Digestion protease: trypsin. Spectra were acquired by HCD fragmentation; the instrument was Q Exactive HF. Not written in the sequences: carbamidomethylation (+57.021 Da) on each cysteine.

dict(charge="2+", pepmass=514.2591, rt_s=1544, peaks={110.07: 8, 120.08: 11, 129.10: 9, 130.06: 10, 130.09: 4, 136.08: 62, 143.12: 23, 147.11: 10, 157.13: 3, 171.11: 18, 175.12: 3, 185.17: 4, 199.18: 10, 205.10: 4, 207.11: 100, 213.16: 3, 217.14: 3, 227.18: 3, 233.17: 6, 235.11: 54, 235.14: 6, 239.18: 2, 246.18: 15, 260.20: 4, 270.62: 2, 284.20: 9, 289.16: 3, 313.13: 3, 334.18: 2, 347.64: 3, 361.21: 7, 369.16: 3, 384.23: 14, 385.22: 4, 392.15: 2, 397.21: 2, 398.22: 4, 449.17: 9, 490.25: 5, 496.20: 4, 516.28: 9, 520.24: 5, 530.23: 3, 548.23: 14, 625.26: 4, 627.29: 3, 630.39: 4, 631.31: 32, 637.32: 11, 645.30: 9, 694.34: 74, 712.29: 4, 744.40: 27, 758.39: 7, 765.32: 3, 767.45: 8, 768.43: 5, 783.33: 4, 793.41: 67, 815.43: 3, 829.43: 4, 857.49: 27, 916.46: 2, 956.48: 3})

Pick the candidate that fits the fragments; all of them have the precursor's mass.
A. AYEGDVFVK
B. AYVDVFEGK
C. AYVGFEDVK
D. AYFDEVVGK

Candidate C.

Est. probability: 99%
Annotated peaks: 147.11: y1, 246.18: y2, 361.21: y3, 490.25: y4, 637.32: y5, 694.34: y6, 793.41: y7, 397.21: y7^2, 956.48: y8, 235.11: b2, 334.18: b3, 129.10: y1-H2O, 130.09: y1-NH3, 207.11: a2, 205.10: internal GF, 392.15: internal FED, 449.17: internal GFED, 120.08: imm. F, 136.08: imm. Y